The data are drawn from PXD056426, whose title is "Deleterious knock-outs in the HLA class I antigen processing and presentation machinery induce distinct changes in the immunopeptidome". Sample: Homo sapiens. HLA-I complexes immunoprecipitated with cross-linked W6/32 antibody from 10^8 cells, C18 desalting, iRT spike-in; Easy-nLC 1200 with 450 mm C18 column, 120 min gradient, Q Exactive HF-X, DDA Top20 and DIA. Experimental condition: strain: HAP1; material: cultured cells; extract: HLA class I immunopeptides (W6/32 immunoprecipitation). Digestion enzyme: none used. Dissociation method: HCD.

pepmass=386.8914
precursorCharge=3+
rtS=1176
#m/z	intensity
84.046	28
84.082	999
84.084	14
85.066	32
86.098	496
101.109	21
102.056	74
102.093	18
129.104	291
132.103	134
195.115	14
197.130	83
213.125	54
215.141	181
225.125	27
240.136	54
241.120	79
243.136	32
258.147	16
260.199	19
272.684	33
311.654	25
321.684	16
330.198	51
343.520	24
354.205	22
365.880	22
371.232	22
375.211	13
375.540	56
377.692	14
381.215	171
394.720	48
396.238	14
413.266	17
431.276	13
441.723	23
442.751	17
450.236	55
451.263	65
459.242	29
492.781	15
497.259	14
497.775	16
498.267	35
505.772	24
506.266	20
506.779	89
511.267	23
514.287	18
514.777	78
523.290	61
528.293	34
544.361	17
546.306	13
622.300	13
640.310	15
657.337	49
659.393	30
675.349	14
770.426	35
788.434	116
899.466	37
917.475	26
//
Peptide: KEIEDRQKL
Chance of being right: 99%
Modifications: none
Calculated monoisotopic mass: 1157.6404 Da
Matched intensity: 74%
Bonds covered: 6 of 8
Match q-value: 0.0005
Protein's organism: Homo sapiens
Neutral mass: 1157.652 Da
Stretches of unproven order: K1-E2, R6-Q7
Identified fragments: immonium E-H2O (84.046), immonium K-NH3 (84.082), immonium L/I (86.098), a1+ (101.109), immonium E (102.056), y1+ (132.103), internal EI-CO (215.141), internal EI-H2O (225.125), b2-H2O+ (240.136), b2-NH3+ (241.120), internal EI (243.136), b2+ (258.147), y2+ (260.199), y4++ (272.684), y5-NH3++ (321.684), y5++ (330.198), b3-NH3+ (354.205), b3+ (371.232), b6-NH3++ (377.692), p-NH3+++ (381.215), y6++ (394.720), internal RQK (413.266), b7-NH3++ (441.723), y7-NH3++ (442.751), b7++ (450.236), y7++ (451.263), b8-NH3++ (505.772), b8-NH3++ 13C (506.266), y8-H2O++ (506.779), b8++ (514.287), internal DRQK (528.293), y4+ (544.361), y5+ (659.393), y6-H2O+ (770.426), y6+ (788.434), b7+ (899.466)